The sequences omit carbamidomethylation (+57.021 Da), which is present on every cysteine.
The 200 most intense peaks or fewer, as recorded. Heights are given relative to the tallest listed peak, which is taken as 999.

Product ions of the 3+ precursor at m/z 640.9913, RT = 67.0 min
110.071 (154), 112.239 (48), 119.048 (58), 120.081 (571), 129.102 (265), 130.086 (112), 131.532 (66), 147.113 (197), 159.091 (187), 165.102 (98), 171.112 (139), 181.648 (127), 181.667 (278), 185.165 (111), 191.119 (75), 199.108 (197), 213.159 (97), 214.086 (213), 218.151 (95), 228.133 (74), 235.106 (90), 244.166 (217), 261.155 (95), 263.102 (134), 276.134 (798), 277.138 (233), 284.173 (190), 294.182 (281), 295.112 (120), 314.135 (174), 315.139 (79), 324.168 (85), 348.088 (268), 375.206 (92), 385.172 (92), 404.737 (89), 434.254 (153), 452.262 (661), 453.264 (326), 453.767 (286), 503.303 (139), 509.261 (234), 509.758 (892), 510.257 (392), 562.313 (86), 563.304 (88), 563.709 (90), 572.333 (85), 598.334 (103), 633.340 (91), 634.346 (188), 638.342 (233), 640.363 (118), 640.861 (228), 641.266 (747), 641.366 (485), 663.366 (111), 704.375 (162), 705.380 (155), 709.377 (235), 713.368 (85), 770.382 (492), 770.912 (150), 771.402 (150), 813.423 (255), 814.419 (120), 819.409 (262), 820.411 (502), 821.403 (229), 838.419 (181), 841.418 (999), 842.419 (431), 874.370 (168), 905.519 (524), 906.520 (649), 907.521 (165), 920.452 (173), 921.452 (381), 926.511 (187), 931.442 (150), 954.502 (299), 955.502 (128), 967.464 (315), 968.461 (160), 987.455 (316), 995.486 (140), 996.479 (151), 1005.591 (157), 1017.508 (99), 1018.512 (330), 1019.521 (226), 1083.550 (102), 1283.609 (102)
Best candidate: RVLNDDGAIEEAWPAHK
ID confidence: almost certain, 99%
Next best: -
Molecular formula: C84H129N25O27; Bonds covered: 11 of 16; Measured neutral mass: 1919.952 Da; Residues the ladder does not order: R1-D5, P14-A15
Peak annotations:
  147.113 y1 +K
  284.173 y2 +H
  452.262 y4 +PA
  638.342 y5 +W
  709.377 y6 +A
  838.419 y7 +E
  967.464 y8 +E
  598.334 b5
  713.368 b6 +D
  770.382 b7 +G
  841.418 b8 +A
  954.502 b9 +I
  1083.550 b10 +E
  1283.609 b12 +EA
  819.409 b15^2+ +WPA
  129.102 y1-H2O
  130.086 y1-NH3
  434.254 y4-H2O
  820.411 y7-H2O
  821.403 y7-NH3
  120.081 b2-NH3^2+
  813.423 a8
  926.511 a9
  110.071 imm(H)
  159.091 imm(W)
  453.264 y4 isotope
  842.419 b8 isotope
  955.502 b9 isotope
  968.461 y8 isotope
Likely co-fragmented peptide: FDPTDAAMAAAAK, 2+, precursor 640.30. Ions: y2 218.151, b2 263.102, y7 633.340, y8 704.375, y10 920.452, y11 1017.508

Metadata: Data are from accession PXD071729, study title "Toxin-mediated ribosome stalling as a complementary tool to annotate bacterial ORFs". The biological source of the sample is Mycobacterium tuberculosis H37Rv. Digestion: trypsin. The instrument was Orbitrap Eclipse.